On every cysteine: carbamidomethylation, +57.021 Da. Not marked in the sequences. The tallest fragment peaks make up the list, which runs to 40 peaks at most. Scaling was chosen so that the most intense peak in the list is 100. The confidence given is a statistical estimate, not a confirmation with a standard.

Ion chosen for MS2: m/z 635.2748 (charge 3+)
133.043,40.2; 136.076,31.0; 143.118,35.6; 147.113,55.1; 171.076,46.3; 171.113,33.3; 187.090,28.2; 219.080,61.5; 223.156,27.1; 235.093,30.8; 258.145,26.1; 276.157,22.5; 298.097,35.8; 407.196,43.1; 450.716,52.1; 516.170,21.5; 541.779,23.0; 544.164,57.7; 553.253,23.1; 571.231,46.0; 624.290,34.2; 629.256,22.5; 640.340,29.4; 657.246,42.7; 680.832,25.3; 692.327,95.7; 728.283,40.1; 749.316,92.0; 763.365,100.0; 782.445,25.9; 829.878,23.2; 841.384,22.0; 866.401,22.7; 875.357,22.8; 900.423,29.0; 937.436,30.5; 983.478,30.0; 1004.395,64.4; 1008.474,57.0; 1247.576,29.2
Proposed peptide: DMCHIAFEHAGLDMEK
Estimated probability: 0.99
Molecular formula: C80H122N22O26S3
Calculated monoisotopic mass: 1902.8063 Da
Precursor error: -1.9 ppm
Measured neutral mass: 1902.803 Da
Interpreted peaks: 133.04 [C(cam) immonium]; 143.12 [internal GL-CO]; 147.11 [y1]; 171.11 [internal GL]; 219.08 [a2]; 258.15 [y2-H2O]; 276.16 [y2]; 298.10 [internal CH]; 407.20 [y3]; 450.72 [y8^2]; 516.17 [a4]; 544.16 [b4]; 553.25 [y14^3]; 571.23 [b9^2]; 624.29 [y11^2]; 629.26 [a5]; 657.25 [b5]; 680.83 [y12^2]; 692.33 [y6]; 728.28 [b6]; 749.32 [b13^2]; 763.37 [y7]; 875.36 [b7]; 900.42 [y8]; 1004.40 [b8]; 1247.58 [y11]

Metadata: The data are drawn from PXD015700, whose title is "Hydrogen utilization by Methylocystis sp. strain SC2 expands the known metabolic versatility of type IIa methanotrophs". Organism of origin: Methylocystis hydrogenophila. The study tests whether the type IIa methanotroph Methylocystis sp. strain SC2 can use hydrogen together with methane to raise biomass and protein yield. Cultures were grown at different CH4/O2 ratios with or without added H2, and their proteomes were compared by label-free proteomics. Conditions of this sample: strain: SC2; material: cells. Digestion of the proteins employed trypsin. Note that the instrument was Q Exactive.